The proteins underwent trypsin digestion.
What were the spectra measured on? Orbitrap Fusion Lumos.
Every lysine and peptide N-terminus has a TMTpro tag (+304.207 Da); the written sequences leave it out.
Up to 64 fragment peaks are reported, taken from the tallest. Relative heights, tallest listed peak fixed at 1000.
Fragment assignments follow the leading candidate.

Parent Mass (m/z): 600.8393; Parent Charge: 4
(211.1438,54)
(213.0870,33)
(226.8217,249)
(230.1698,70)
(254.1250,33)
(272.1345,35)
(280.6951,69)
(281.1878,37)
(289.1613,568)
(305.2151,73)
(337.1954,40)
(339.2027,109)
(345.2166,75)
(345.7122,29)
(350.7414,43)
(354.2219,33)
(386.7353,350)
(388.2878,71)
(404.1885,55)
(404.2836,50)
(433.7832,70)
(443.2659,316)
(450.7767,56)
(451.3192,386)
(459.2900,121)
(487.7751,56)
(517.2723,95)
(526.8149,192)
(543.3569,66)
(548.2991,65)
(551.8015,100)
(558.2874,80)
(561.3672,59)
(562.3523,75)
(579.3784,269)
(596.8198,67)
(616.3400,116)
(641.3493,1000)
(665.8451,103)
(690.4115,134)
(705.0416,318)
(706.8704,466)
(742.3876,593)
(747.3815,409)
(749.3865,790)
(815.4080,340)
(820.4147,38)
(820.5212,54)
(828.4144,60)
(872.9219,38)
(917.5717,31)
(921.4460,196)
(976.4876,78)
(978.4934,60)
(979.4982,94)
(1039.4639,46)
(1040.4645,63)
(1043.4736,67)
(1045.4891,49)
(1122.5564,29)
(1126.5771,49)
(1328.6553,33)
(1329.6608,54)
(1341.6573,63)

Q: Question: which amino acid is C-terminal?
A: K, that is, lysine.

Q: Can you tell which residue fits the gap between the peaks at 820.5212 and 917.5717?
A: The peaks are 97.0505 apart, matching proline (P) with residue mass 97.0528.

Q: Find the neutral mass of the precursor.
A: Evaluating 4 × (m/z − 1.00728) gives 2399.328 Da.

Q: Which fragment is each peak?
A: y1 = 451.3192 | y2 = 579.3784 | y3++ = 354.2219 | y4 = 820.5212 | y5 = 917.5717 | y5++ = 459.2900 | b2++ = 433.7832 | b4++ = 526.8149 | b6++ = 641.3493 | b7++ = 706.8704 | b8++ = 742.3876 | y2-H2O = 561.3672 | y2-NH3 = 562.3523 | y3-NH3 = 690.4115 | y3-NH3++ = 345.7122 | y5-NH3++ = 450.7767 | int PLQ = 339.2027 | cleaved tag = 305.2151

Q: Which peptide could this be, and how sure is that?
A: EKADNDMAPLQQK
How sure: 99%
Apparently also in the isolation window: VRPDMAQNNADRLVIDGGR (4+), giving y3 = 289.1613 | y4 = 404.1885 | y5 = 517.2723 | y6 = 616.3400